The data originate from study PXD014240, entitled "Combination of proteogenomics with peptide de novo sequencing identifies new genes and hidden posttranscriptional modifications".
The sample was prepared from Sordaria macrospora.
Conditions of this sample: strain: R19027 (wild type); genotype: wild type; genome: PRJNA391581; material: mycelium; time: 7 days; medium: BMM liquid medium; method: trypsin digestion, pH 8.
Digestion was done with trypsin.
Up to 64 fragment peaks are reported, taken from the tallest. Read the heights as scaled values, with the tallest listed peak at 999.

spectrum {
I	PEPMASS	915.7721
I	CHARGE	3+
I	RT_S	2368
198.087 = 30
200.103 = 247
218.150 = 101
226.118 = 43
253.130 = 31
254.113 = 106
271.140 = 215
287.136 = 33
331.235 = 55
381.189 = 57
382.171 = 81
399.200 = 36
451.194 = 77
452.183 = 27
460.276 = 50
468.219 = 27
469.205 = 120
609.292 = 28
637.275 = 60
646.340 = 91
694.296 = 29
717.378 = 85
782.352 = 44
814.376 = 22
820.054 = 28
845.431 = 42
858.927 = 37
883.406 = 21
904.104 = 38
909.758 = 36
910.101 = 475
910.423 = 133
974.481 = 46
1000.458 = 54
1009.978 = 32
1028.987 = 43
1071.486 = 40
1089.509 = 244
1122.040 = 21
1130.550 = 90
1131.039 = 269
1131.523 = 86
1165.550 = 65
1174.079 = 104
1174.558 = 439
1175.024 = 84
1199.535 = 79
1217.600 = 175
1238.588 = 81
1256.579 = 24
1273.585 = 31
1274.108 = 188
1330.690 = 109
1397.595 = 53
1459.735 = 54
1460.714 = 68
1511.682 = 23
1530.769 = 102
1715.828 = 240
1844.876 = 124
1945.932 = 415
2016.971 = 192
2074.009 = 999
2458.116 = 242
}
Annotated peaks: 218.150 (y2 +AK); 331.235 (y3 +I); 460.276 (y4 +E); 646.340 (y6 +GE); 717.378 (y7 +A); 845.431 (y8 +Q); 974.481 (y9 +E); 1089.509 (y10 +D); 1217.600 (y11 +K); 609.292 (y11(2+)); 1330.690 (y12 +L); 1459.735 (y13 +E); 1530.769 (y14 +A); 1715.828 (y16 +GQ); 1844.876 (y17 +E); 1945.932 (y18 +T); 2016.971 (y19 +A); 2074.009 (y20 +G); 1130.550 (y21(2+) +W); 1273.585 (y24(2+) +AQS); 200.103 (b2 +QA); 271.140 (b3 +A); 399.200 (b4 +Q); 1071.486 (y10-H2O); 1000.458 (y19-NH3(2+)); 1028.987 (y20-NH3(2+)); 1122.040 (y21-NH3(2+)); 1165.550 (y22-NH3(2+)); 2458.116 (y23-NH3); 253.130 (b3-H2O); 254.113 (b3-NH3); 381.189 (b4-H2O); 382.171 (b4-NH3); 468.219 (b5-H2O); 469.205 (b5-NH3); 782.352 (b8-H2O); 883.406 (b9-H2O); 1397.595 (b14-H2O); 1511.682 (b15-NH3); 1199.535 (b23-NH3(2+)); 909.758 (p-H2O(3+)); 910.101 (p-NH3(3+)); 287.136 (internal AQS)
Match: QAAQSWGATEGQAELKDEQAGEEIAK, 0.99
PTMs: none
Molecular formula: C115H181N33O45
Calculated monoisotopic mass: 2744.2889 Da
Error: +2.0 ppm
Explained intensity: 74%
Bonds covered: 21 of 25
Observed mass: 2744.294 Da
Order taken from the database: Q1-A2, G11-Q12, G21-E22, A25-K26